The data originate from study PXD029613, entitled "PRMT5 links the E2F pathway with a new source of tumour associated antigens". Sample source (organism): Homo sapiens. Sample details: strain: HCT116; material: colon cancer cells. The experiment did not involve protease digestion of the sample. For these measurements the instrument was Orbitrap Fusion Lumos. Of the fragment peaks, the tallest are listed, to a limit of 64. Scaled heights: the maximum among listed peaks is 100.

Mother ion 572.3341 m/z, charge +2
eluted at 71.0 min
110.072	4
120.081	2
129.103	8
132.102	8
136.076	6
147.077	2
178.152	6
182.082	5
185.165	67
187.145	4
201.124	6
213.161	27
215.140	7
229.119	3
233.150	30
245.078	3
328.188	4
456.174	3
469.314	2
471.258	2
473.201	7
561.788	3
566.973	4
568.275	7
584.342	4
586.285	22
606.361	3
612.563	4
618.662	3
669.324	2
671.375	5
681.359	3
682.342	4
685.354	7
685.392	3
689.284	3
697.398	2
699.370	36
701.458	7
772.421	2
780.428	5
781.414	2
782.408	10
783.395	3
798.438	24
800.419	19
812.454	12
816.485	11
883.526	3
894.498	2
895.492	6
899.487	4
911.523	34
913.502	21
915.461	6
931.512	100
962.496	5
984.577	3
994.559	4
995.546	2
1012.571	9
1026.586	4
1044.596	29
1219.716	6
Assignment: VLDDNKLLTL (99%)
Chemical formula: C51H90N12O17; Theoretical neutral mass: 1142.6547 Da; Matched intensity: 65%; Taxon: Homo sapiens; Residues the ladder does not order: N5-K6
Fragment assignments:
132.102	y1
233.150	y2
701.458	y6
816.485	y7
931.512	y8
1044.596	y9
213.161	b2
328.188	b3
685.354	b6
798.438	b7
911.523	b8
1012.571	b9
215.140	y2-H2O
913.502	y8-H2O
1026.586	y9-H2O
780.428	b7-H2O
781.414	b7-NH3
894.498	b8-NH3
994.559	b9-H2O
995.546	b9-NH3
185.165	a2
883.526	a8
984.577	a9
201.124	int LD-CO
229.119	int LD
469.314	int NKLL
471.258	int DNKL
473.201	int DDNK